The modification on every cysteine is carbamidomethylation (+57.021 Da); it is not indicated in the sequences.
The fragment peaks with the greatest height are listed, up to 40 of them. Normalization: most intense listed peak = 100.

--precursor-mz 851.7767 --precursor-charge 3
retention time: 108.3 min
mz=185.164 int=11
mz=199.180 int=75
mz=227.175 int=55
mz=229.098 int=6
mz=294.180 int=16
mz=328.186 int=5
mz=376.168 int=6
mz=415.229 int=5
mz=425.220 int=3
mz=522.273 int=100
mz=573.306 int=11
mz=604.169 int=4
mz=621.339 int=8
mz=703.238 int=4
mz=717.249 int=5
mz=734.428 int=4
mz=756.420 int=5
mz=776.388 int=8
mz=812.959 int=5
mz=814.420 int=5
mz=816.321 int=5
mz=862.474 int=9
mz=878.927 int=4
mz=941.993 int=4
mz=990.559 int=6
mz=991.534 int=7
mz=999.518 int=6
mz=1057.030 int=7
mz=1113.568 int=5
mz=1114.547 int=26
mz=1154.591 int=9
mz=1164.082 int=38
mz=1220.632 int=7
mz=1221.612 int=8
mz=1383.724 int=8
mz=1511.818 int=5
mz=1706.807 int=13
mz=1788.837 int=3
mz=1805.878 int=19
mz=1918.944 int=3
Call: ILVDDDEELKTKYEQLVPMFK - secure, 99%
Mods: none
Precursor error: -0.0 ppm
Backbone bonds with an ion: 17 of 20
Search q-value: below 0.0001
Source protein: Ribonuclease R (rnr, A0ABM5M0Y5)
Location: 377-397
Taxon: Bacillus atrophaeus
Measured neutral mass: 2552.308 Da
Residues whose order the peaks leave open: T11-K12, F20-K21
Peaks accounted for: 199.180 [a2], 227.175 [b2], 229.098 [int PM], 294.180 [y2], 328.186 [int LVD], 376.168 [int PMF], 425.220 [y3], 522.273 [y4], 621.339 [y5], 734.428 [y6], 756.420 [y12(2+)], 776.388 [y19(3+)], 812.959 [y13(2+)], 862.474 [y7], 941.993 [y15(2+)], 991.534 [y8], 999.518 [y16(2+)], 1057.030 [y17(2+)], 1114.547 [y18(2+)], 1154.591 [y9], 1164.082 [y19(2+)], 1220.632 [y20(2+)], 1383.724 [y11], 1511.818 [y12]

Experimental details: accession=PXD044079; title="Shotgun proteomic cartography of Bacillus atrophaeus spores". The analysed material came from Bacillus atrophaeus ATCC 9372. Experimental condition: strain: ATCC 9372; material: spores; extract: SDS-PAGE single band, trypsin digest. enzyme=trypsin. Measurements were performed with Q Exactive HF as the instrument.